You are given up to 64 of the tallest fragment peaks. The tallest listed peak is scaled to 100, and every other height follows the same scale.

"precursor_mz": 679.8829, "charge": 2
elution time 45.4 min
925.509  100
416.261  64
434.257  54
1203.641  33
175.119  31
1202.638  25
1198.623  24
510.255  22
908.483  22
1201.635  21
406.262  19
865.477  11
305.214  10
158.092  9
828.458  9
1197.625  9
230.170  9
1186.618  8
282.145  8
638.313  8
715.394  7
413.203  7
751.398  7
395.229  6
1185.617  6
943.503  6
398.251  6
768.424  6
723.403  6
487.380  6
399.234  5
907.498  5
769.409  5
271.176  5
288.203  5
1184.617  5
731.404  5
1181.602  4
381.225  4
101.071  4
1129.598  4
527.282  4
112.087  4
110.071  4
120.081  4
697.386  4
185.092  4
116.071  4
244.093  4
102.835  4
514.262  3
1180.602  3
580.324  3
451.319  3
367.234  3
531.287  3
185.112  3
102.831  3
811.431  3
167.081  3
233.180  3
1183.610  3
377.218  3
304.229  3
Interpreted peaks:
175.119: y(1)
288.203: y(2)
416.261: y(3)
531.287: y(4)
731.404: y(6)
828.458: y(7)
925.509: y(8)
434.257: b(1)
715.394: b(4)
943.503: b(6)
158.092: y(1)-NH3
271.176: y(2)-NH3
398.251: y(3)-H2O
399.234: y(3)-NH3
514.262: y(4)-NH3
811.431: y(7)-NH3
907.498: y(8)-H2O
908.483: y(8)-NH3
697.386: b(4)-H2O
406.262: a(1)
167.081: int PS-H2O
185.092: int PS
244.093: int DQ
282.145: int PPS
395.229: int PPSL
413.203: int PSLD
510.255: int PPSLD
638.313: int PPSLDQ
101.071: imm. Q
112.087: imm. R-NH3
305.214: cleaved tag
ID: [TMTpro]-EPPSLDQLR
Chance of being right: 99%
Elemental formula: C53[13C]7H100N14[15N]2O19 | Monoisotopic mass: 1357.7526 Da | Precursor error: -1.0 ppm | Explained intensity: 65% | Backbone bonds with an ion: 8 of 8 | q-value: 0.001 | Protein: Leukocyte receptor cluster member 1 (LENG1, Q96BZ8) | Species: Homo sapiens | Neutral mass: 1357.751 Da | Stretches of unproven order: none

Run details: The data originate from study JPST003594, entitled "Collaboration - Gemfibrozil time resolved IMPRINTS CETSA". The sample was obtained from Homo sapiens. Experimental condition: strain: PC3; fraction: 5. The digest was prepared with trypsin. Fragmentation by HCD; spectra measured on Q Exactive.